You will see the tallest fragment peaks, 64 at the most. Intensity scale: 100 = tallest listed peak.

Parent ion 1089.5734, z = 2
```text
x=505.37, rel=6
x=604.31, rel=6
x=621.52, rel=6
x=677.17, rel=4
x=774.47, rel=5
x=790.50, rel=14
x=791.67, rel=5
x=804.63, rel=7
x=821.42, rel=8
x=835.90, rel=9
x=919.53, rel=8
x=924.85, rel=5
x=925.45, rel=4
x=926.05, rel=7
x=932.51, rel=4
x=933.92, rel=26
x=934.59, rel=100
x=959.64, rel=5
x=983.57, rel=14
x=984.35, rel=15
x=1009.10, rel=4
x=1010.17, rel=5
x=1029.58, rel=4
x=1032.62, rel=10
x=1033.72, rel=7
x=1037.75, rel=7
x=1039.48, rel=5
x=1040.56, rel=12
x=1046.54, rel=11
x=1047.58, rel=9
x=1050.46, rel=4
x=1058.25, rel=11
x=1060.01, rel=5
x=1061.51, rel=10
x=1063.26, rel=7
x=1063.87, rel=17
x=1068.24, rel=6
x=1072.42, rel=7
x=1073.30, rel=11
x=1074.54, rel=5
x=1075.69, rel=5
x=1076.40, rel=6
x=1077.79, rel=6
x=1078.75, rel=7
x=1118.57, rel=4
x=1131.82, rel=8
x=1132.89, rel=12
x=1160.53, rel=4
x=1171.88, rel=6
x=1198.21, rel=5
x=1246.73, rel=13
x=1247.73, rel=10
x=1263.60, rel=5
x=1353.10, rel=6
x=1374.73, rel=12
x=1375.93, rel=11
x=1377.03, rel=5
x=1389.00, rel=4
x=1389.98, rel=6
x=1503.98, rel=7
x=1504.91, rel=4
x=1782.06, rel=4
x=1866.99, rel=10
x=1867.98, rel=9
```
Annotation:
m/z 505.37: y(4)
m/z 604.31: y(5) +V
m/z 790.50: y(6) +W
m/z 919.53: y(7) +E
m/z 1032.62: y(8) +L
m/z 1131.82: y(9) +V
m/z 1246.73: y(10) +D
m/z 1374.73: y(11) +K
m/z 1503.98: y(12) +E
m/z 1866.99: y(15) +PEH
m/z 933.92: y(15)^2
m/z 983.57: y(16)^2 +V
m/z 804.63: b(7)
m/z 932.51: b(8) +K
m/z 1029.58: b(9)-H2O
m/z 791.67: y(6) iso1
m/z 1033.72: y(8) iso1
m/z 1247.73: y(10) iso1
m/z 1504.91: y(12) iso1
m/z 1867.98: y(15) iso1
Suggested sequence: VLVPEHEKDVLEWVAC[Carbamidomethyl]VR (confident, 99%)
Calculated monoisotopic mass: 2177.1303 Da | Precursor mass error: +0.9 ppm | Explained intensity: 32% | Cleavages seen: 11 of 17 | Taxon: Mus musculus | Precursor neutral mass: 2177.132 Da | Order not shown by the fragments: V1-L2, P4-H6, A15-R18

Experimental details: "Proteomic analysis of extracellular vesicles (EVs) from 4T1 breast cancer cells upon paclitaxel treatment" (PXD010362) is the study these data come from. Sample source (organism): Mus musculus. Sample details: strain: 4T1; material: extracellular vesicles; treatment: paclitaxel; time: 72 h; medium: EV-depleted medium with 5% FBS. The peptides were measured on LTQ Orbitrap Elite. Fragment tolerance: 0.5 m/z.